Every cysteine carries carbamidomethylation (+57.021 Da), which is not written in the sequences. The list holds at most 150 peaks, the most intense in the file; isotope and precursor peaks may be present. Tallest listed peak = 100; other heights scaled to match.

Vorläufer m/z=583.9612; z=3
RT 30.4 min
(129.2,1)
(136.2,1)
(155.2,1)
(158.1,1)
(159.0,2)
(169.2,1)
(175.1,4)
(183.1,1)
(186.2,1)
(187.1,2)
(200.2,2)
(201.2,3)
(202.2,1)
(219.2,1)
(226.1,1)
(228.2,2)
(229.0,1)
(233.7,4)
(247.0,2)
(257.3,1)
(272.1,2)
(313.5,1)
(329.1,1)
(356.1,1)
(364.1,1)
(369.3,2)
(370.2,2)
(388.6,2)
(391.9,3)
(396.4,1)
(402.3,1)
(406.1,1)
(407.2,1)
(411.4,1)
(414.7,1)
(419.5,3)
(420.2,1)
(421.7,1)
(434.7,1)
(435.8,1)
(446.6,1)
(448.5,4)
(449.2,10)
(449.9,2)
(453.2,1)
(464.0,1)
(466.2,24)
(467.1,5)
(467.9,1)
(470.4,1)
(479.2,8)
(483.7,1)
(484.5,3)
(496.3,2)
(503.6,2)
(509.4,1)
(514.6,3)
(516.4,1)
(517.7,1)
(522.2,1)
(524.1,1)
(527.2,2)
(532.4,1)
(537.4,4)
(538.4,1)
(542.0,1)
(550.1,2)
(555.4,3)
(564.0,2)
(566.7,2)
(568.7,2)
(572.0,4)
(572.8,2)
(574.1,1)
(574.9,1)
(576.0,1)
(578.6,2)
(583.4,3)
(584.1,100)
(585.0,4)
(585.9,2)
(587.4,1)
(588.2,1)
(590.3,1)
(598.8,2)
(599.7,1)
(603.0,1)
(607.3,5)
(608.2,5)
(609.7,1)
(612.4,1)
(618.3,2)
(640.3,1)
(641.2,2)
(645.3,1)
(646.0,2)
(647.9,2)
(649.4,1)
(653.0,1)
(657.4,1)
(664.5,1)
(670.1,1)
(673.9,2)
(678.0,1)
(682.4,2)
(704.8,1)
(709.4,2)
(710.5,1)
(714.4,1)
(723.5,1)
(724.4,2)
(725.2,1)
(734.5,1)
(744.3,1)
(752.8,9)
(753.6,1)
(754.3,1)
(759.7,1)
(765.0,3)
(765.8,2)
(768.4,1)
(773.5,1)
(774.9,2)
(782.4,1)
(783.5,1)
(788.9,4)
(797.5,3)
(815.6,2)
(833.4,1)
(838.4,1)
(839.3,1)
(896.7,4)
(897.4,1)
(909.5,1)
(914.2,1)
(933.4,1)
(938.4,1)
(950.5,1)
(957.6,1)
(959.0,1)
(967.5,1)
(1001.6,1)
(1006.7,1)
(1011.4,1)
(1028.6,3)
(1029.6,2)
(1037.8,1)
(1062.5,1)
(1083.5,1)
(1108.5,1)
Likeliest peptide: MDPVRSEAAANAAPPPR
Confidence: very strong
PTMs: none | Chemical formula: C73H120N24O24S | Calculated monoisotopic mass: 1748.8628 Da | Mass error: -0.6 ppm | Intensity explained: 26% | Bond coverage: 9 of 16 | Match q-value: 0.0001 | Observed mass: 1748.862 Da | Order taken from the database: M1-D2, P3-A9
Fragment matches: 175.1 y1; 233.7 y4^2; 247.0 b2; 272.1 y2; 369.3 y3; 449.2 y4-NH3; 466.2 y4; 467.1 y4 isotope; 479.2 b9^2; 514.6 b10^2; 537.4 y5; 538.4 y5 isotope; 572.0 b11^2; 607.3 b12^2; 608.2 y6; 682.4 b14-H2O^2; 752.8 y15^2; 1028.6 b10; 1029.6 b10 isotope

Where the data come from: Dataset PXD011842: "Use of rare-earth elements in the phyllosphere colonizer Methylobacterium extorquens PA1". Biological source: Methylorubrum extorquens PA1. Recorded for this sample: strain: PA1; material: bacterial cells; setting: in planta (Arabidopsis thaliana phyllosphere). The protease here was trypsin. Fragment spectra were generated by HCD and measured on Orbitrap Fusion. Fragment masses are of low resolution, good to about 0.5 m/z.